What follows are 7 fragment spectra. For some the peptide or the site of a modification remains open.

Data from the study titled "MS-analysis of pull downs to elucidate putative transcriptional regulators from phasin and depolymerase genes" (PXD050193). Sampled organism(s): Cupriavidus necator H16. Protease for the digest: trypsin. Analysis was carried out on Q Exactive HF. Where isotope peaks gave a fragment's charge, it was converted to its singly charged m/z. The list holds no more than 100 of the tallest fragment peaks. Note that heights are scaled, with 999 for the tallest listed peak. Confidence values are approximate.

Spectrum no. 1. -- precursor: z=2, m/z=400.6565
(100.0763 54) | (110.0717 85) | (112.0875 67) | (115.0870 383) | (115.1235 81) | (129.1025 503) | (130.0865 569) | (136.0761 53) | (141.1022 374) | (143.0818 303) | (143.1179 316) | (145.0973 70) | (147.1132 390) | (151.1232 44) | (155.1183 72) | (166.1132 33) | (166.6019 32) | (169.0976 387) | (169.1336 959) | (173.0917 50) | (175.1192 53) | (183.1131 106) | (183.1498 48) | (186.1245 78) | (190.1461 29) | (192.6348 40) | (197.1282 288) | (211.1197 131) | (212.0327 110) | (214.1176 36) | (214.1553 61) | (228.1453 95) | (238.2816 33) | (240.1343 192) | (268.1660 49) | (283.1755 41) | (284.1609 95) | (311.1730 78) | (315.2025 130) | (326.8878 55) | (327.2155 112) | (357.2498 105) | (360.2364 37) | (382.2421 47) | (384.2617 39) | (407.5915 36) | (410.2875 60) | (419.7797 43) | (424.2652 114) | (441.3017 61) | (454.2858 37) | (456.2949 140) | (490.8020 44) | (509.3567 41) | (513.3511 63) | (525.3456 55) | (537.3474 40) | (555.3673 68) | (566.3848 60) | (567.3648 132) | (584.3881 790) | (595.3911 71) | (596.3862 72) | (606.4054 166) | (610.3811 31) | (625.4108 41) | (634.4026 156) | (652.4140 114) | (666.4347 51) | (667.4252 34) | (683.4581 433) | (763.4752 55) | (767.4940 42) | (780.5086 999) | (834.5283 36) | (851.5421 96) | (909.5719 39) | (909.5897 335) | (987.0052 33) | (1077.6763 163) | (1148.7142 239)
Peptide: unknown

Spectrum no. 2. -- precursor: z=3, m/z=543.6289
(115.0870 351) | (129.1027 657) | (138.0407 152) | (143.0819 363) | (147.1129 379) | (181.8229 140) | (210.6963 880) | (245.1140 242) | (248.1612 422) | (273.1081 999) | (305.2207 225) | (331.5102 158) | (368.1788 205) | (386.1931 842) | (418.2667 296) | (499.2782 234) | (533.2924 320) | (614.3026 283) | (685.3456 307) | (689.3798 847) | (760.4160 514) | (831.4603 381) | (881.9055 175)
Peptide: no peptide assigned

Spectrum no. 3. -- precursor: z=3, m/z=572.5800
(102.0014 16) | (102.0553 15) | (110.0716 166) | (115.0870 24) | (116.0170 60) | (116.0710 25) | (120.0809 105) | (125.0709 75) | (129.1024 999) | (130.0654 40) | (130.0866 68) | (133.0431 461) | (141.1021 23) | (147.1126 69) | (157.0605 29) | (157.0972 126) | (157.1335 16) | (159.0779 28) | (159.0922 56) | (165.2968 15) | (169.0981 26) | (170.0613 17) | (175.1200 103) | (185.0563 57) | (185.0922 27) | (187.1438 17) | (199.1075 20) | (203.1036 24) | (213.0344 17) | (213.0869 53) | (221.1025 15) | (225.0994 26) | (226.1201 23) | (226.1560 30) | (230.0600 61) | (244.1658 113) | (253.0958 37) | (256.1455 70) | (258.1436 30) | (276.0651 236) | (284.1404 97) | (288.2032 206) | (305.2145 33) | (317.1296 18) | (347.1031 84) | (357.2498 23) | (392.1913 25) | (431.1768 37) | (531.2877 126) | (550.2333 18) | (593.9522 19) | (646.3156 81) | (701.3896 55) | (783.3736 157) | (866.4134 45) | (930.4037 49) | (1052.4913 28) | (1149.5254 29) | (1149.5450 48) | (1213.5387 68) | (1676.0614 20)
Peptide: unidentified

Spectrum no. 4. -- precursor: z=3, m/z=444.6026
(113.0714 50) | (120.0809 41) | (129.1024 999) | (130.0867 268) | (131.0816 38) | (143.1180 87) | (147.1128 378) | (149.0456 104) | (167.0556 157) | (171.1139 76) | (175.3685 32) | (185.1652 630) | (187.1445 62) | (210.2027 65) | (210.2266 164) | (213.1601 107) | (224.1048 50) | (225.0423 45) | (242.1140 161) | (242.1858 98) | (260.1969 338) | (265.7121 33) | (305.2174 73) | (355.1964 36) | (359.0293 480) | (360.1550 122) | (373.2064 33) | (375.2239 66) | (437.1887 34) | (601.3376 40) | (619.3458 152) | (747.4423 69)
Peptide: LVASTLKPFDLK, fairly high, 95%
Calculated monoisotopic mass: 1330.7860 Da
From protein: Chromosome partitioning protein ParB (parB4, Q0K5L9)
Taxon: Cupriavidus necator
Assigned peaks:
- y1-H2O, 129.1024
- a2, 185.1652
- y1, 147.1128
- y2, 260.1969
- y1-NH3, 130.0867
- y5, 619.3458
- int(PFD), 360.1550
- b2, 213.1601
- y2-H2O, 242.1858
- int(VA-CO), 143.1180
- int(VA), 171.1139
- y6, 747.4423
- y3, 375.2239
- imm(F), 120.0809
- y5-H2O, 601.3376
- int(ASTL), 373.2064

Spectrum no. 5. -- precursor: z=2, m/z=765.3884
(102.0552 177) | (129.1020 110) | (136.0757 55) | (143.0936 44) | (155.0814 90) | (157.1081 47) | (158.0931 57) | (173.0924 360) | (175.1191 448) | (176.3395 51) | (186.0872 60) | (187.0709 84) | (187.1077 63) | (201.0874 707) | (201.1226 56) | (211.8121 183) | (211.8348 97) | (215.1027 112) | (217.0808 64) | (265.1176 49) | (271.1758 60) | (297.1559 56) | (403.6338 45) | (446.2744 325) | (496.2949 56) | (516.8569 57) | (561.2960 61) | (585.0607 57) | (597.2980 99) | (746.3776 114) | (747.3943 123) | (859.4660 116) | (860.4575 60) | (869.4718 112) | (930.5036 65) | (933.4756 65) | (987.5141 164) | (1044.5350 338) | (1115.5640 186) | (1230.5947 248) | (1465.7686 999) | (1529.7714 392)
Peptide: not identified

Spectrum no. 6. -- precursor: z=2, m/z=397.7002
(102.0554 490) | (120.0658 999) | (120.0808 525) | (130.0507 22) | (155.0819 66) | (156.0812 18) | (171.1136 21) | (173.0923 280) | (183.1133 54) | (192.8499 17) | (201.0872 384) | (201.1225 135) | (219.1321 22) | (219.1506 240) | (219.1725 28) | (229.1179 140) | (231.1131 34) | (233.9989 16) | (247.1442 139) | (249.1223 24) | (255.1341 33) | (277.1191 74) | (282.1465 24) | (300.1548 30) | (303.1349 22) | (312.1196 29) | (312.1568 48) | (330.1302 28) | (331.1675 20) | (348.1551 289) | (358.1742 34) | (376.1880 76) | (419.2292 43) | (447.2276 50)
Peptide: no peptide assigned

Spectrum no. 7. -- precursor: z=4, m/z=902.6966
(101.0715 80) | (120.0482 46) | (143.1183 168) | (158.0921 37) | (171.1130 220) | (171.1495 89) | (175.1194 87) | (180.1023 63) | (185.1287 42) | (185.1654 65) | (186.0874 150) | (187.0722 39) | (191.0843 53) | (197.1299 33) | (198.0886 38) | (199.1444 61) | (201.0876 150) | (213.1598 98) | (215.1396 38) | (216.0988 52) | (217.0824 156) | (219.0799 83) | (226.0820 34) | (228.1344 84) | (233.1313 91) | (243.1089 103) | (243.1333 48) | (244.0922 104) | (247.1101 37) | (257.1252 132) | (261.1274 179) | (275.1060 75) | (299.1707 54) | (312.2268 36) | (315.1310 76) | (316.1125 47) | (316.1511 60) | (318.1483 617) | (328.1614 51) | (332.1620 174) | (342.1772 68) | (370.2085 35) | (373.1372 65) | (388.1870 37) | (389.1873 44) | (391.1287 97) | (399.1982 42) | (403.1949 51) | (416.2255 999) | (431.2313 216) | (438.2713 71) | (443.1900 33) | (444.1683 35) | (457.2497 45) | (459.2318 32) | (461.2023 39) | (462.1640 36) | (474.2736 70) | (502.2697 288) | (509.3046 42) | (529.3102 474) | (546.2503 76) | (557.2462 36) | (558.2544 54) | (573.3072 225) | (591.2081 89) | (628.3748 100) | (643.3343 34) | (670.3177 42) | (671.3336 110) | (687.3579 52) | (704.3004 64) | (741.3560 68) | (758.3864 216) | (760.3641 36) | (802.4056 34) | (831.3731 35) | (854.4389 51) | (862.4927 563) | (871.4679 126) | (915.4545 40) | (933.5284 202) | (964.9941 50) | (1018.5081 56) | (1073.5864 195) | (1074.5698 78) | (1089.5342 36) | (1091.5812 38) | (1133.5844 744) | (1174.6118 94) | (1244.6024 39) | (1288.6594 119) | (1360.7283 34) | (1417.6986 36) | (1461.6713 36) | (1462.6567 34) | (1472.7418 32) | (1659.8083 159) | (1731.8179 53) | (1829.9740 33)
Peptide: not identified